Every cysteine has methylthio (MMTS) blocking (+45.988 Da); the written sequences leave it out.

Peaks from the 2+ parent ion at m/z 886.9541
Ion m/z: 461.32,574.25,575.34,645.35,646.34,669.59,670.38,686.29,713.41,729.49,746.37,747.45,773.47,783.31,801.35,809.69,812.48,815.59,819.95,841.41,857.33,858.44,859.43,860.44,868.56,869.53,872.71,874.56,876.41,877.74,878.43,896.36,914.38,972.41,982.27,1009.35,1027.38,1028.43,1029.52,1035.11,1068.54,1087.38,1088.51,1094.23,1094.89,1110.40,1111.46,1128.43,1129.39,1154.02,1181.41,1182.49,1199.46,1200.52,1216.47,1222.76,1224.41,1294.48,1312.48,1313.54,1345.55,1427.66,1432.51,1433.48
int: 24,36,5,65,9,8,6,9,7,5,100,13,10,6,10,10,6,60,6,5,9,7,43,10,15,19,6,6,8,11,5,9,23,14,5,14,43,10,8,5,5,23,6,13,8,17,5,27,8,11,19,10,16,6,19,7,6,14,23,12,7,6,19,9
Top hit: GGIISEEDLLTALNDGR
Certainty: 0.99
Mass error: -0.9 ppm
Backbone bonds with an ion: 11 of 16
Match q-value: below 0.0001
Protein's organism: Bemisia tabaci
Order taken from the database: G1-I3, N14-R17
Ions assigned:
461.32,y4
574.25,y5
575.34,y5 isotope
645.35,y6
646.34,y6 isotope
686.29,b7
746.37,y7
747.45,y7 isotope
773.47,y14^2
783.31,b8-18
801.35,b8
841.41,y8-18
859.43,y8
860.44,y8 isotope
877.74,precursor-18^2
896.36,b9-18
914.38,b9
972.41,y9
1009.35,b10-18
1027.38,b10
1028.43,b10 isotope
1087.38,y10
1088.51,y10 isotope
1110.40,b11-18
1111.46,b11-18 isotope
1128.43,b11
1129.39,b11 isotope
1181.41,b12-18
1182.49,b12-18 isotope
1199.46,b12
1200.52,b12 isotope
1216.47,y11
1294.48,b13-18
1312.48,b13
1313.54,b13 isotope
1345.55,y12
1432.51,y13
1433.48,y13 isotope

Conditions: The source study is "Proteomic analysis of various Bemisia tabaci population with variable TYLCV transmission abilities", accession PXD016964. The sample material stems from Bemisia tabaci. Recorded for this sample: material: whole adult insects; medium: cotton seedlings. Protein digestion was performed with trypsin. Which instrument? LTQ Orbitrap Velos. MS2 resolution: low (0.5 m/z tolerance).